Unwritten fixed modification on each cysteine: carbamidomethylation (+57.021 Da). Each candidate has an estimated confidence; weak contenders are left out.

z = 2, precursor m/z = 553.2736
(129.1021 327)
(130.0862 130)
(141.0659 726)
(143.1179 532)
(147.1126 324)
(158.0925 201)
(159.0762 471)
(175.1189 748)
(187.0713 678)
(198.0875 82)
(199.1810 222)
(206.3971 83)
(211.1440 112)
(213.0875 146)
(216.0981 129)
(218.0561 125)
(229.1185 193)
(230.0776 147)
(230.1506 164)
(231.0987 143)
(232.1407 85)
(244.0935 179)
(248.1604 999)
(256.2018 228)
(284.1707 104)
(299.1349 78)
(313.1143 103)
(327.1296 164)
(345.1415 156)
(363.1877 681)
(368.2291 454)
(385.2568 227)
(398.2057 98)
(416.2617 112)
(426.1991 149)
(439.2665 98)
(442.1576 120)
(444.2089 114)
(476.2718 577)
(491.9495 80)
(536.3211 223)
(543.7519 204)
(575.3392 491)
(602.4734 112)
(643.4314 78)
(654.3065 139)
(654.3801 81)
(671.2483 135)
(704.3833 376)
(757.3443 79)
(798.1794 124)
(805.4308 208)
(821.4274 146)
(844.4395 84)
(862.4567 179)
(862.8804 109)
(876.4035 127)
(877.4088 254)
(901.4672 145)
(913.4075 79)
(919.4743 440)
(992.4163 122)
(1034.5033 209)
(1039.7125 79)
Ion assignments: 147.1126 y1 +K; 248.1604 y2 +T; 363.1877 y3 +D; 476.2718 y4 +I; 575.3392 y5 +V; 704.3833 y6 +Q(+0.98); 805.4308 y7 +T; 862.4567 y8 +G; 919.4743 y9 +G; 1034.5033 y10 +D; 187.0713 b2 +AD; 244.0935 b3 +G; 129.1021 y1-18; 130.0862 y1-17; 230.1506 y2-18; 844.4395 y8-18; 901.4672 y9-18; 159.0762 a2; 216.0981 a3; 213.0875 TQ(+0.98)-18 internal; 229.1185 Q(+0.98)V internal; 230.0776 DGG internal; 231.0987 TQ(+0.98) internal; 345.1415 GGTQ(+0.98) internal
Match: ADGGTQ(+0.98)VIDTK (prob. 99%)
PTMs: deamidation on Q6
Chemical formula: C45H76N12O20
Share of listed intensity explained: 51%
Bonds covered: 10 of 10
From protein: Dihydrolipoyl dehydrogenase, mitochondrial (DLD, P09622)
Species: Homo sapiens
Observed mass: 1104.533 Da

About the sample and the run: Material from Homo sapiens was analysed. Experimental condition: clinical group: histologically normal; time: adult; material: heart; extract: basic reversed-phase peptide fractionation; method: basic reversed-phase fractionation, LTQ Orbitrap Elite; fraction: 17. The proteins underwent trypsin digestion. Method used for fragmentation: HCD.